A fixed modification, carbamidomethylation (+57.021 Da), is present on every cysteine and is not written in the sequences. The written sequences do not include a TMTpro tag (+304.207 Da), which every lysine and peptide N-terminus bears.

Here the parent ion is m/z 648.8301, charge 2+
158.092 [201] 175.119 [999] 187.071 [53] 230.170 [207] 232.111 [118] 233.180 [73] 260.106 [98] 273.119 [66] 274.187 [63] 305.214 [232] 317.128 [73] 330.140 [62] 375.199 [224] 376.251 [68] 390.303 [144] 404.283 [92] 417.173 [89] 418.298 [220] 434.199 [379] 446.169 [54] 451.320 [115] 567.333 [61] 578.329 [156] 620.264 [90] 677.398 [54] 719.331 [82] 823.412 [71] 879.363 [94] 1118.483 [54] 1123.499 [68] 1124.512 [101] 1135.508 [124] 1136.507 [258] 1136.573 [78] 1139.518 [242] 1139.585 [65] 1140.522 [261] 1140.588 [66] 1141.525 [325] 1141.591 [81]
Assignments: y1 (175.119) | y4 (434.199) | whole tag (305.214) | b1 (418.298) | y1-NH3 (158.092) | b2 (578.329) | a1 (390.303) | internal-CV-CO (232.111) | internal-CV (260.106) | y8 (879.363) | y6 (620.264) | y4-NH3 (417.173) | y7 (719.331) | internal-CVG (317.128) | y2-NH3 (273.119) | y3-NH3 (330.140) | b3 (677.398) | internal-CVGE (446.169) | internal-GE (187.071)
Proposed sequence: ICVGESGDR, 99%
Precursor error: -0.6 ppm | Matched intensity: 55% | Cleavages seen: 5 of 8 | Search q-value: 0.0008 | From protein: Large ribosomal subunit protein uL5 (Rpl11, P62914) | Protein positions: 24-32 | Species: Rattus norvegicus | Specificity: one end was not made by the enzyme

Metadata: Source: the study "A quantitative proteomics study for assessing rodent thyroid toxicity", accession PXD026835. This one is from Rattus norvegicus. Conditions of this sample: strain: Wistar (RjHan:WI), male; material: liver; fraction: 2. Proteolysis: trypsin. The measurements used Q Exactive HF as the mass spectrometer and HCD for fragmentation.